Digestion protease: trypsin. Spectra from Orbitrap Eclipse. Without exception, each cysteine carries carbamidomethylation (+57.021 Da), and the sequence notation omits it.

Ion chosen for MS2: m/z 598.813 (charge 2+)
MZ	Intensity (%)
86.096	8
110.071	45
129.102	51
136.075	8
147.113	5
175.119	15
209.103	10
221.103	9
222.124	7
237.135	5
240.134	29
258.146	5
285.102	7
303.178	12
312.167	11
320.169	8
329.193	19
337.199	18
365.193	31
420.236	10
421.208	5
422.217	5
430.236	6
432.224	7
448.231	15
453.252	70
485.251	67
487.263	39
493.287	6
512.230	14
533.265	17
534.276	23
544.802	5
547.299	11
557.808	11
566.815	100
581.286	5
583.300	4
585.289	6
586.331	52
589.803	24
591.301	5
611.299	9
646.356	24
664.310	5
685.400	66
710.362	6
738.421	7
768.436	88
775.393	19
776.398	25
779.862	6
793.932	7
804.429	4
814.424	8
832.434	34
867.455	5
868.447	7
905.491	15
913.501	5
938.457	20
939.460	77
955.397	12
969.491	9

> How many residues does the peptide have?
12 residues long.

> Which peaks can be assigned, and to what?
y1 175.119; y3 329.193; y4 430.236; y5 487.263; y6 586.331; y7 685.400; y8 832.434; y9 969.491; y9²⁺ 485.251; b4 365.193; b5 512.230; b6 611.299; b7 710.362; y3-NH3 312.167; y8-CH4SO 768.436; y8-H2O 814.424; y9-CH4SO 905.491; y9-CH4SO²⁺ 453.252; b5-CH4SO 448.231; b6-CH4SO 547.299; a4 337.199; a6 583.300; parent-CH4SO²⁺ 566.815; parent-H2O²⁺ 589.803; VGT-H2O internal 240.134; VGT internal 258.146; immonium H 110.071

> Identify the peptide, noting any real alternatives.
AGVHM(ox)VVGTPGR 0.99

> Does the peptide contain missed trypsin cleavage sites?
Zero.

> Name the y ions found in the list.
y1, y3, y4, y5, y6, y7, y8 and y9.

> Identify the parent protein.
RNA helicase (TGME49_250770, A0A125YLG2), residues 156 to 167.